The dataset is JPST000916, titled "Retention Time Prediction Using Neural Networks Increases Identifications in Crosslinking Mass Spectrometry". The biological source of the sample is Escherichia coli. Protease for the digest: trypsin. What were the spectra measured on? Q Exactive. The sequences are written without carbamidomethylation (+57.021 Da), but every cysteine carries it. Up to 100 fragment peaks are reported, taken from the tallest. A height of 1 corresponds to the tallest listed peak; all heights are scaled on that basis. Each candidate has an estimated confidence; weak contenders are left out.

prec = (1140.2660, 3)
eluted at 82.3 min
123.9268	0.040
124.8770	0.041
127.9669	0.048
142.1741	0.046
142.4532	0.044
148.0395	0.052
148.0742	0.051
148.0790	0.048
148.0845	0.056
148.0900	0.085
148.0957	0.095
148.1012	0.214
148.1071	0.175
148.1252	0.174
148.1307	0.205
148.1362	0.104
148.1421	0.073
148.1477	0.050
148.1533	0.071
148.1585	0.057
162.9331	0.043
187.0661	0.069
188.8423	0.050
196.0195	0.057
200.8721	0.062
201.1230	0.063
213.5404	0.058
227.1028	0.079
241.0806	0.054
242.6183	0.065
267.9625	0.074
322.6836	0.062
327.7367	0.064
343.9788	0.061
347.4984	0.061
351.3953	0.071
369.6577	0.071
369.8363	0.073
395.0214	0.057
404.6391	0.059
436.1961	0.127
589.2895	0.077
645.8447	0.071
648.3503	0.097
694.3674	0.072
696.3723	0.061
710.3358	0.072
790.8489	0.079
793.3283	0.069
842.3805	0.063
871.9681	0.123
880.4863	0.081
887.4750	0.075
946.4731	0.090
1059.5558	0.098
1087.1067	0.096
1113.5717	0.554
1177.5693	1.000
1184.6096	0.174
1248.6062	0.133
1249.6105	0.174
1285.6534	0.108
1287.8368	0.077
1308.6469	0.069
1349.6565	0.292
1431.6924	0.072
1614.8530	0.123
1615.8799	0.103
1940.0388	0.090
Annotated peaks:
436.1961 y_4+
648.3503 y_6+ +LV
1177.5693 y_11+
589.2895 y_11++
1248.6062 y_12+ +A
1349.6565 y_13+ +T
946.4731 b_9+
1059.5558 b_10+ +L
1614.8530 b_15+
871.9681 b_16++ +Q
887.4750 y_9-CH4SO+
1113.5717 y_11-CH4SO+
1184.6096 y_12-CH4SO+
1285.6534 y_13-CH4SO+
1940.0388 y_19-CH4SO+
201.1230 a_2+
1249.6105 y_12+ isotope
Best candidate: LDVSTTESLLIDKAQQLTLTAPEMTALVGGM(+15.99)R
Match confidence: fairly high, 90%
PTMs: oxidation on M31
Elemental formula: C146H252N38O51S2
Calculated mass: 3417.7735 Da
Share of listed intensity explained: 47%
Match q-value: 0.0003
Protein: Catalase-peroxidase 1 (katG1, Q7A978)